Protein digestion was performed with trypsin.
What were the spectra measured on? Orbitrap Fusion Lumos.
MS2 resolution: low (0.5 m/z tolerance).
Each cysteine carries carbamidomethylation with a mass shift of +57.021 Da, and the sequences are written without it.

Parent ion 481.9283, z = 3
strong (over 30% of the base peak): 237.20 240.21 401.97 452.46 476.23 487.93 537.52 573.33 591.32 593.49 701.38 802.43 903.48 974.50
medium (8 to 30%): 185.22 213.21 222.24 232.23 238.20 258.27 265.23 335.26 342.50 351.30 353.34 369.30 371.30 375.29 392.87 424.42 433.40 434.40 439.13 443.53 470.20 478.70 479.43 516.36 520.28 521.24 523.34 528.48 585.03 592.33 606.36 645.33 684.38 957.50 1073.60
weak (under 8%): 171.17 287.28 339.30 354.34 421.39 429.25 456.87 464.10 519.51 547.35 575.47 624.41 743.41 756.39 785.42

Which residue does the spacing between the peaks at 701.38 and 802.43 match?
It works out to 101.05, which fits threonine (T) (residue mass 101.05).

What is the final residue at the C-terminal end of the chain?
R (arginine).

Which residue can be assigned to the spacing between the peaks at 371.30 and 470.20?
It works out to 98.90, which fits valine (V) (residue mass 99.07).

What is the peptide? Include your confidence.
EKIVATTQGFHGR
Estimated confidence: almost certain, 99%

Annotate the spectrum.
185.22 y3++
232.23 y2
240.21 b2-H2O
258.27 b2
287.28 y5++
351.30 y6++ or y3-H2O
369.30 y3
371.30 b3
392.87 y7-H2O++
401.97 y7++
439.13 y12+++
452.46 y8++
470.20 b4
476.23 p-H2O+++
487.93 y9++
516.36 y4
523.34 b5-H2O
528.48 y10-H2O++
537.52 y10++
573.33 y5
585.03 y11-H2O++
624.41 b6-H2O
684.38 y6-NH3
701.38 y6
743.41 b7
785.42 y7-NH3
802.43 y7
903.48 y8
957.50 y9-NH3
974.50 y9
1073.60 y10

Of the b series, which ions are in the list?
b2, b3, b4 and b7.